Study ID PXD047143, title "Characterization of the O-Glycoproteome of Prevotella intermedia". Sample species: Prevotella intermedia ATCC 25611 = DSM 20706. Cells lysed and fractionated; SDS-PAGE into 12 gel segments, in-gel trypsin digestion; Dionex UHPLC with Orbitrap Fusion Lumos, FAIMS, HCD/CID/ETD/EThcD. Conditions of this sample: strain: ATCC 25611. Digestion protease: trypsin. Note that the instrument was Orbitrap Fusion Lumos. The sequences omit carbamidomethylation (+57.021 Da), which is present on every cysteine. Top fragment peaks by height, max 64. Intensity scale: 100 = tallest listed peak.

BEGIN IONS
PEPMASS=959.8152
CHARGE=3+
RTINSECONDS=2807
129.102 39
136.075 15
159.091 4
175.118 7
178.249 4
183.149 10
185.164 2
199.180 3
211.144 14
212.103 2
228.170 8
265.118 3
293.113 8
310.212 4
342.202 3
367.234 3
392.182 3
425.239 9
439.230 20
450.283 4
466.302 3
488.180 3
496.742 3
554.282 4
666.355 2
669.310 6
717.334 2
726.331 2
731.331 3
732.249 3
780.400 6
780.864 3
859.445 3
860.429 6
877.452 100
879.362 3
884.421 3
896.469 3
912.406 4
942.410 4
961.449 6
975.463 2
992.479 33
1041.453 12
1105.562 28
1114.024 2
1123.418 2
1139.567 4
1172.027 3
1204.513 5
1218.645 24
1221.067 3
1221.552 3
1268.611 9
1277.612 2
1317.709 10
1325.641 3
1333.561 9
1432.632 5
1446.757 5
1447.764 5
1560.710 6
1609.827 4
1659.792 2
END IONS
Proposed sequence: VKPLVDEN[Deamidated]GWEYEVLLDPNSEFKR [90%]
Calculated monoisotopic mass: 2876.4232 Da
Error: +0.2 ppm
Matched intensity: 73%
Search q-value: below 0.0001
Measured neutral mass: 2876.424 Da
Stretches of unproven order: V1-K2, P3-N8, G9-W10, S20-E21, F22-K23
Fragment matches:
y1	175.12
y3	450.28
y5	666.36
y6	780.40
y7	877.45
y7 2+	439.23
y8	992.48
y8 2+	496.74
y9	1105.56
y10	1218.65
y11	1317.71
y12	1446.76
y13	1609.83
y22 2+	1325.64
b2	228.17
b8	896.47
b10	1139.57
b11	1268.61
b13	1560.71
b13 2+	780.86
b14	1659.79
y7-H2O	859.45
y7-NH3	860.43
b2-NH3	211.14
internal-PN	212.10
internal-EY-CO	265.12
internal-EY	293.11
internal-PLV	310.21
internal-EVL	342.20
internal-YEV	392.18
internal-PLVD	425.24
internal-EN[Deamidated]GW	488.18
internal-PLVDE	554.28
internal-PLVDEN[Deamidated]	669.31
Y immonium	136.08
W immonium	159.09
y12 iso1	1447.76